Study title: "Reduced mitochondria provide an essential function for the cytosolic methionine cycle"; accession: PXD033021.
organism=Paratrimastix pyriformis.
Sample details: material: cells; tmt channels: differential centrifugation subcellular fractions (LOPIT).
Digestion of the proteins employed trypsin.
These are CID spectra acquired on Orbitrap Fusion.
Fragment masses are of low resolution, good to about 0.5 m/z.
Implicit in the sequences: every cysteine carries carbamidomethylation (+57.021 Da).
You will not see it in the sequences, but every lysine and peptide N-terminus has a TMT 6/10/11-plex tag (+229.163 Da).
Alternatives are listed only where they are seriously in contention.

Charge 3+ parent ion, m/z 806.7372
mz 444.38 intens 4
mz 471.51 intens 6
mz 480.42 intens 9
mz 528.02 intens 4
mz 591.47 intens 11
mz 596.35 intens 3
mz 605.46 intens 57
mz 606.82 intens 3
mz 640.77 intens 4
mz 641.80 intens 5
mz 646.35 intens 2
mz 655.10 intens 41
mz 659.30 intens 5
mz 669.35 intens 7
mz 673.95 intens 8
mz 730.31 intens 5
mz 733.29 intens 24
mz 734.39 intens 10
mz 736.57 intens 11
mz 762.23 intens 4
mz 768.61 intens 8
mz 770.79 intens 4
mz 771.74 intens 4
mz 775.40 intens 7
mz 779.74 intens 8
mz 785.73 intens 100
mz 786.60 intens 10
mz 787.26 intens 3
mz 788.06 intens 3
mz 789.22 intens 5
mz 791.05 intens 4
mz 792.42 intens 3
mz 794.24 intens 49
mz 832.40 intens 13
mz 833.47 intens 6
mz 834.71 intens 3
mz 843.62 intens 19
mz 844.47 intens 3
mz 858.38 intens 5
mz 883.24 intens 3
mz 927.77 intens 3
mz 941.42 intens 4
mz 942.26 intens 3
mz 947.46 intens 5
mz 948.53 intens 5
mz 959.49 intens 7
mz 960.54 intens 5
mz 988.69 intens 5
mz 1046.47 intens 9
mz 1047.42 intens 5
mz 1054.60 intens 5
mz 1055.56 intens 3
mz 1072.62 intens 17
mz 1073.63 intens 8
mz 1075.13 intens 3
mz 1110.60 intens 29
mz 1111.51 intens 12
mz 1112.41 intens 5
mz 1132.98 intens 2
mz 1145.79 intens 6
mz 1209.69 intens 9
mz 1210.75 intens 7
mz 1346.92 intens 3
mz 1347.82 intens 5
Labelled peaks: 733.29: y6, 832.40: y7 +V, 947.46: y8 +D, 1110.60: y9 +Y, 673.95: y11 2+ +HV, 444.38: b2 +VD, 659.30: b4 +SQ, 858.38: b6 +AQ, 959.49: b7 +T, 480.42: b7 2+, 1072.62: b8 +L, 1209.69: b9 +H, 655.10: b10 2+ +V, 736.57: b11 2+ +Y, 794.24: b12 2+ +D, 843.62: b13 2+ +V, 1054.60: b8-H2O, 605.46: y10 2+ or b9 2+, 734.39: y6 isotope, 833.47: y7 isotope, 960.54: b7 isotope, 1073.63: b8 isotope, 1111.51: y9 isotope, 1210.75: b9 isotope
Peptide matches: {"VDSQAQTLHVYDVPAM(+15.99)NER": "near certain"}
Modified residues: oxidation on M16
Formula: C100[13C]4H165N28[15N]O35S
Precursor mass error: +2.0 ppm
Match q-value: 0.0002
Source protein: Eukaryotic translation initiation factor 3 subunit B (PAPYR_5684, A0ABQ8UJ95)
Organism: Paratrimastix pyriformis
Measured neutral mass: 2417.190 Da
Residues whose order the peaks leave open: V1-D2, S3-Q4, A5-Q6, P14-R19